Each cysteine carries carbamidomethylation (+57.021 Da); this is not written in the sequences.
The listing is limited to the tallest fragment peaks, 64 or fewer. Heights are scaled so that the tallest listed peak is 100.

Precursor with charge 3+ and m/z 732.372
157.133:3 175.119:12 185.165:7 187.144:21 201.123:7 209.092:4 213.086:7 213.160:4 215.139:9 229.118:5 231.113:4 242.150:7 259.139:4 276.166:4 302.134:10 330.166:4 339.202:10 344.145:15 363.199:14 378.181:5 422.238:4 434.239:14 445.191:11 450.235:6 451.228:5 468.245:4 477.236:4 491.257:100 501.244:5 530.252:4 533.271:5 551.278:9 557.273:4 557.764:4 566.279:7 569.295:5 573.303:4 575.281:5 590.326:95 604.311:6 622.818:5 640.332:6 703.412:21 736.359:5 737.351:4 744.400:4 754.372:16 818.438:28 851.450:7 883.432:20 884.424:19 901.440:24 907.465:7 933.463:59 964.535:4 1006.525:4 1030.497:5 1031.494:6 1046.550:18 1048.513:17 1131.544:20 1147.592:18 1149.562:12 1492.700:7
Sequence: EPLQTANFFTIDDIVGASTR
Confidence in the match: near certain, 99%
Modified residues: none
Formula: C97H151N25O33
Explained intensity: 86%
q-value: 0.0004
Order taken from the database: E1-Q4
Ion assignments:
- y1, 175.119
- y2, 276.166
- y3, 363.199
- y4, 434.239
- y5, 491.257
- y6, 590.326
- y7, 703.412
- y8, 818.438
- y9, 933.463
- y10, 1046.550
- y11, 1147.592
- b4, 468.245
- b5, 569.295
- b6, 640.332
- b7, 754.372
- b8, 901.440
- b9, 1048.513
- b10, 1149.562
- b13, 1492.700
- y2-17, 259.139
- y6-17, 573.303
- b2-18, 209.092
- b4-18, 450.235
- b5-18, 551.278
- b7-18, 736.359
- b7-17, 737.351
- b8-18, 883.432
- b8-17, 884.424
- b9-18, 1030.497
- b9-17, 1031.494
- b10-18, 1131.544
- IV-28 internal, 185.165
- TI-28 internal, 187.144
- ID-28 internal, 201.123
- IV internal, 213.160
- TI internal, 215.139
- ID internal, 229.118
- LQ internal, 242.150
- TID internal, 330.166
- PLQ internal, 339.202
- IDD internal, 344.145
- TIDD internal, 445.191
- FTID internal, 477.236

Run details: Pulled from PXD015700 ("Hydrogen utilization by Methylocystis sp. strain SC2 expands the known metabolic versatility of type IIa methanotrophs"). Biological source: Methylocystis hydrogenophila. Sample details: strain: SC2; material: cells. Protein digestion was performed with trypsin. Mass spectrometer used: Q Exactive.